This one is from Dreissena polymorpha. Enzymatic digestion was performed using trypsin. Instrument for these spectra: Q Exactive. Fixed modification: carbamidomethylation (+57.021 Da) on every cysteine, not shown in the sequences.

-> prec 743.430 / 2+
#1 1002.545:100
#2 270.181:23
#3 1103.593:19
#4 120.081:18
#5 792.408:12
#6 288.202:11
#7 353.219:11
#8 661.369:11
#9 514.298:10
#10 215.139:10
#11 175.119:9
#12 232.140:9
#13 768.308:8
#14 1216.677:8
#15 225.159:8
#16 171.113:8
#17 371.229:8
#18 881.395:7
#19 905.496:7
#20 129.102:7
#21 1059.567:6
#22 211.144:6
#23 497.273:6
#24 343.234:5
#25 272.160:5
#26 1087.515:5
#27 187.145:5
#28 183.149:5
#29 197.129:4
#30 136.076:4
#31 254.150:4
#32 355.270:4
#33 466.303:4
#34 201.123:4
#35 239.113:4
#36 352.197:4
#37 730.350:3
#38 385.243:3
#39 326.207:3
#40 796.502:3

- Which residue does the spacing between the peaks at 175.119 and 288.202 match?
  The spacing comes out at 113.083. That corresponds to leucine or isoleucine (L/I), residue mass 113.084.

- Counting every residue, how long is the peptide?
  13 residues in total.

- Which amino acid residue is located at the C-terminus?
  R = arginine.

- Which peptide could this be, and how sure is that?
  LGVLTPLMFPEIR
Probability: 99%
Other possibilities: none close

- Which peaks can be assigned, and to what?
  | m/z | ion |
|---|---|
| 175.119 | y1 +R |
| 288.202 | y2 +I |
| 514.298 | y4 +PE |
| 661.369 | y5 +F |
| 792.408 | y6 +M |
| 905.496 | y7 +L |
| 1002.545 | y8 +P |
| 1103.593 | y9 +T |
| 1216.677 | y10 +L |
| 171.113 | b2 +LG |
| 270.181 | b3 +V |
| 497.273 | y4-NH3 |
| 466.303 | b5-H2O |
| 183.149 | internal PL-CO |
| 187.145 | internal LT-CO |
| 197.129 | internal LT-H2O |
| 211.144 | internal PL |
| 215.139 | internal LT |
| 371.229 | internal GVLT |
| 120.081 | imm(F) |

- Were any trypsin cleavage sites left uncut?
  None were missed.

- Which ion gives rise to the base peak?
  Identity of m/z 1002.545: y8 - the last 8 residues (PLMFPEIR), charge 1+.